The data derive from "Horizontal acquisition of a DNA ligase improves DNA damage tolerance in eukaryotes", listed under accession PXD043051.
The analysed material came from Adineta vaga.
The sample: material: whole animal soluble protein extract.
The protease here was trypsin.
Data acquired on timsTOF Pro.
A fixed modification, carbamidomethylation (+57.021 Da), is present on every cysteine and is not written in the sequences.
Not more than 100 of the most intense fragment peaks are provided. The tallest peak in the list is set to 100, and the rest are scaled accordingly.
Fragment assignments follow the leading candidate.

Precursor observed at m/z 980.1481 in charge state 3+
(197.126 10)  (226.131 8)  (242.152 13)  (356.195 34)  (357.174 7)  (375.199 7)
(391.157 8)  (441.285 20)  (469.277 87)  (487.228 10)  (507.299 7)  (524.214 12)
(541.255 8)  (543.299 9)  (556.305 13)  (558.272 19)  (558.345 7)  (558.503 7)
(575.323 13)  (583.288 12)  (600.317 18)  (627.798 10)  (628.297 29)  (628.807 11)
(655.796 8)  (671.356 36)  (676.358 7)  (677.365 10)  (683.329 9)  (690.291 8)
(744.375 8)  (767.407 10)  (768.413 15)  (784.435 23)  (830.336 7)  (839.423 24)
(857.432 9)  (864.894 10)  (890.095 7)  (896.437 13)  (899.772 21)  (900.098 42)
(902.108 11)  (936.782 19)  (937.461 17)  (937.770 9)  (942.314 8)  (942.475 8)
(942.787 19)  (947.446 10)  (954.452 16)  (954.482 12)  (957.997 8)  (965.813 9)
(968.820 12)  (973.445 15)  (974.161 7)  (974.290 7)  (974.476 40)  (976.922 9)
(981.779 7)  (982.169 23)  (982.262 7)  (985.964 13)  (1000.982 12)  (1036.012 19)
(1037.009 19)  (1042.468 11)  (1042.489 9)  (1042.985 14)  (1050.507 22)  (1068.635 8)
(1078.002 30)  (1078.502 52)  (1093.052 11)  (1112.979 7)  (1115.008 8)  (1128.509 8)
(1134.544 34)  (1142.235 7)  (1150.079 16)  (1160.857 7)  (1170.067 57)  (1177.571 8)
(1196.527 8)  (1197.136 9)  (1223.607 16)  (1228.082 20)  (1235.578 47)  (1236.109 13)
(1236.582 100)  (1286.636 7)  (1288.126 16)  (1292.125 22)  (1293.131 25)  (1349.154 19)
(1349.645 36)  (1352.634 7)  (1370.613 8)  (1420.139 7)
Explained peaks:
- y3, 375.199
- y6, 676.358
- y7, 839.423
- y8, 954.452
- y10++, 627.798
- y17++, 1042.489
- y18++, 1078.002
- y19++, 1134.544
- y20++, 1170.067
- y21++, 1235.578
- y22++, 1292.125
- y23++, 1349.154
- y23+++, 899.772
- b2, 242.152
- b3, 356.195
- b4, 469.277
- b5, 600.317
- b6, 671.356
- b7, 784.435
- b18++, 1050.507
- y10-H2O, 1236.582
- b5-NH3, 583.288
- b7-NH3, 767.407
- a4, 441.285
- precursor-H2O+++, 974.161
- precursor-NH3+++, 974.476
- NEL internal, 357.174
- y17++ M+1, 1042.985
- y18++ M+1, 1078.502
- y23++ M+1, 1349.645
Best candidate: LQNIMAIANELKTEDYHDYSTIEAR
Match confidence: 99%
Chemical formula: C127H200N34O44S | Cleavages seen: 12 of 24 | From protein: Calponin-homology (CH) domain-containing protein (XAT740_LOCUS53573, A0A816E7T1) | Position in protein: 385-409 | Neutral mass: 2937.422 Da | Order taken from the database: L1-Q2, N9-D15, Y16-H17, S20-I22, E23-R25